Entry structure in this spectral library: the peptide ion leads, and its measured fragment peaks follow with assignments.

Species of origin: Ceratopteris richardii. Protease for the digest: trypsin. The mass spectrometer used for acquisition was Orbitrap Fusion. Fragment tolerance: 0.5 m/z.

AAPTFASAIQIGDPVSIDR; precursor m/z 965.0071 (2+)
490.30 20 y4
667.03 12
686.38 92 y6
687.38 19 y6 iso1
699.39 12 b8-H2O
717.46 15 b8
745.16 12
763.72 87
764.41 20
765.37 24
766.26 16
781.41 24
782.37 16
799.49 26
800.44 12
801.48 48 y7
802.39 15 y7 iso1
812.50 10 b9-H2O
815.33 23
816.34 33
830.48 47 b9
855.13 10
858.45 100 y8
859.49 35 y8 iso1
865.11 34
866.05 30
890.74 12
894.10 93 y17++
929.38 16
935.33 21
940.61 11
943.57 12
944.63 10
946.65 28
947.54 17
971.41 11 y9
991.25 13
1000.53 11
1021.51 16
1022.58 12
1053.47 17
1071.55 71 b11
1072.53 22 b11 iso1
1082.57 14 y10-NH3
1099.57 57 y10
1100.56 29 y10 iso1
1128.66 26 b12
1129.59 13 b12 iso1
1177.21 16
1212.67 49 y11
1213.67 17 y11 iso1
1243.59 31 b13
1244.63 16 b13 iso1
1283.79 19 y12
1366.68 94
1367.68 71
1368.67 36
1369.66 15
1370.76 31 y13
1371.75 18 y13 iso1
1439.74 22 b15
1440.67 15 b15 iso1
1441.71 15 y14
1526.00 14
How sure: confident, 99%